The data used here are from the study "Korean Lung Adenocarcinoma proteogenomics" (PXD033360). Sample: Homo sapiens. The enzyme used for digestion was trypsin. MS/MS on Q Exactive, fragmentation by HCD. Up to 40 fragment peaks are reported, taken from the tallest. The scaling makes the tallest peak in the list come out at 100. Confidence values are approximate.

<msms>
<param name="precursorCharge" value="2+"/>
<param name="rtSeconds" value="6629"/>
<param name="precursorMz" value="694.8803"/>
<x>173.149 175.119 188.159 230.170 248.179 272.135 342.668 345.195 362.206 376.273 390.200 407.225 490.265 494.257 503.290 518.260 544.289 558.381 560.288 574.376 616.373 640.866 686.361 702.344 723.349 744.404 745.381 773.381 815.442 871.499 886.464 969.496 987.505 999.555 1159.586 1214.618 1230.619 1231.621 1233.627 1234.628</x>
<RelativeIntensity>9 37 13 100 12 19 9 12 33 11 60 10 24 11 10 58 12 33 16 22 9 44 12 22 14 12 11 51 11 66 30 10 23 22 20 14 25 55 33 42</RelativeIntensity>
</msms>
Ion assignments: 175.12 is y1, 230.17 is intact tag, 272.14 is y2-17, 362.21 is a1, 390.20 is b1, 490.27 is a2, 503.29 is y4, 518.26 is b2, 616.37 is y5, 686.36 is precursor-17^2, 702.34 is b4, 745.38 is a5, 773.38 is b5, 871.50 is y8, 886.46 is b6, 969.50 is b7-18, 987.51 is b7, 999.56 is y9
Ranked matches:
  [TMT6plex]-C[Carbamidomethyl]QPSAITLNR (99%)
Mods: a TMT 6/10/11-plex tag on the N-terminus and carbamidomethylation on C1
Molecular formula: C55[13C]4H102N17[15N]O18S
Precursor error: +1.1 ppm
Matched intensity: 58%
Cleavages seen: 7 of 9
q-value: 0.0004
Protein match: Nuclear protein localization protein 4 homolog (NPLOC4, Q8TAT6)
Measured neutral mass: 1387.746 Da
Order not shown by the fragments: P3-S4, L8-N9